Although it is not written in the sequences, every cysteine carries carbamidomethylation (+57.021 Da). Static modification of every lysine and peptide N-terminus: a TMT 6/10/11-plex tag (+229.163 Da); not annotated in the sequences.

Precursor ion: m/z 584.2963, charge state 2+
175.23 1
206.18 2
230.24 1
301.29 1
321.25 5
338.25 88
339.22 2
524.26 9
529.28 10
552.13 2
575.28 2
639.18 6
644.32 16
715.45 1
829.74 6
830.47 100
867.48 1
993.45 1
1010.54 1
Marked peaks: 175.23 is y1; 301.29 is b1; 321.25 is y2-NH3; 338.25 is y2; 524.26 is y4; 529.28 is b3; 639.18 is y5; 644.32 is b4; 715.45 is b5; 830.47 is b6; 867.48 is y7; 993.45 is b7
Sequence: ALDDADYR
Confidence in the match: confident, 99%
Chemical formula: C47[13C]4H79N12[15N]O18
Error: +0.8 ppm
Matched intensity: 94%
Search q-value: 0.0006
Organism: Paratrimastix pyriformis
Precursor neutral mass: 1166.578 Da

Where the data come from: Taxonomy: Paratrimastix pyriformis. Recorded for this sample: material: cells; tmt channels: differential centrifugation subcellular fractions (LOPIT). enzyme=trypsin. Instrument: Orbitrap Fusion, CID. Fragment masses are of low resolution, good to about 0.5 m/z.